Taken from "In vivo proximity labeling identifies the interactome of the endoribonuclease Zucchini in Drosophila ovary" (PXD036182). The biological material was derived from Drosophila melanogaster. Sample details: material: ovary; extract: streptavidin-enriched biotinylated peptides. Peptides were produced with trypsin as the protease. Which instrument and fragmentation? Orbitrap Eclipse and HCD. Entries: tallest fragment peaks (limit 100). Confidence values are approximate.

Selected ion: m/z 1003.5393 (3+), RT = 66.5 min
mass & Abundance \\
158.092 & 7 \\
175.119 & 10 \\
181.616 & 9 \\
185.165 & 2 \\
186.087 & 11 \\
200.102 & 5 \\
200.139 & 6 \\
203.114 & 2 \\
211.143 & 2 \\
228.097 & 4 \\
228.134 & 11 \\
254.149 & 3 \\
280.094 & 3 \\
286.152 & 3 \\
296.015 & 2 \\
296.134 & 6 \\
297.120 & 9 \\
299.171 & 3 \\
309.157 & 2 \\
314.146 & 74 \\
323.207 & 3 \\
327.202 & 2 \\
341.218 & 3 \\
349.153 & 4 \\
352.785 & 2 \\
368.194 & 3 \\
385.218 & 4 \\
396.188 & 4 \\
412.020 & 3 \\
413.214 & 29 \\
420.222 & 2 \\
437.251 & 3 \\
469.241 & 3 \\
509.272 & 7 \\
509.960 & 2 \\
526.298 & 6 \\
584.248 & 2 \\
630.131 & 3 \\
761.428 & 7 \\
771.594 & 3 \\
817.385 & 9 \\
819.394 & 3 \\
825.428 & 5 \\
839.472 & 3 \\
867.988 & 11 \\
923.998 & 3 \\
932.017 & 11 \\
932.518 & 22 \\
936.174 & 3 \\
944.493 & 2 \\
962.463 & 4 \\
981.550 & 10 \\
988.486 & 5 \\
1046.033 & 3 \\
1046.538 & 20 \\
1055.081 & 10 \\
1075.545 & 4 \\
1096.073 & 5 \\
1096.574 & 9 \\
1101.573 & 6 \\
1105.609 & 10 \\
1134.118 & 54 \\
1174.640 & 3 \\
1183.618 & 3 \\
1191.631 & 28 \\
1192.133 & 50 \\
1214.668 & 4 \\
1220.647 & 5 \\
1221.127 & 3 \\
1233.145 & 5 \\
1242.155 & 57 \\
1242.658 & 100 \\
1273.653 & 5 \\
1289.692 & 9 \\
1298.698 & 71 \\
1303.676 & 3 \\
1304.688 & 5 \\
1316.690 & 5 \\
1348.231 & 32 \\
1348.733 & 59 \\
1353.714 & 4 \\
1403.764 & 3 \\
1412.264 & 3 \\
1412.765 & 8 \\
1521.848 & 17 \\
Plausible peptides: {"NAQVLTDGTFVQGRPPLLLYGTMVYVR": "very high"}
Theoretical neutral mass: 3007.5953 Da
Matched intensity: 83%
Bond coverage: 19 of 26
From protein: Acyl-coenzyme A oxidase (Dmel\CG4586, Q9W3U0)
Organism: Drosophila melanogaster
Residues the ladder does not order: N1-A2, P15-L17, G21-V24, Y25-V26
Fragment annotation: 158.09 a2 | 175.12 y1 | 186.09 b2 | 200.10 int AQ | 200.14 int QV-CO | 211.14 int PL | 228.13 int QV | 286.15 a3 | 296.13 b3-H2O | 297.12 b3-NH3 | 299.17 int AQV | 314.15 b3 | 341.22 int QVL | 385.22 a4 | 396.19 b4-NH3 | 413.21 b4 | 420.22 y3-NH3 | 437.25 y3 | 509.27 b5-NH3 | 526.30 b5 | 761.43 y13 2+ | 825.43 y7 | 839.47 y14 2+ | 867.99 y15 2+ | 932.02 y16 2+ | 932.52 y16 2+ 13C | 981.55 y17 2+ | 988.49 y8 | 1055.08 y18 2+ | 1101.57 y9 | 1105.61 y19 2+ | 1134.12 y20 2+ | 1191.63 y21 2+ | 1192.13 y21 2+ 13C | 1214.67 y10 | 1233.15 y22-H2O 2+ | 1242.16 y22 2+ | 1242.66 y22 2+ 13C | 1289.69 y23-H2O 2+ | 1298.70 y23 2+ | 1348.23 y24 2+ | 1348.73 y24 2+ 13C | 1412.26 y25 2+ | 1412.77 y25 2+ 13C | 1521.85 y13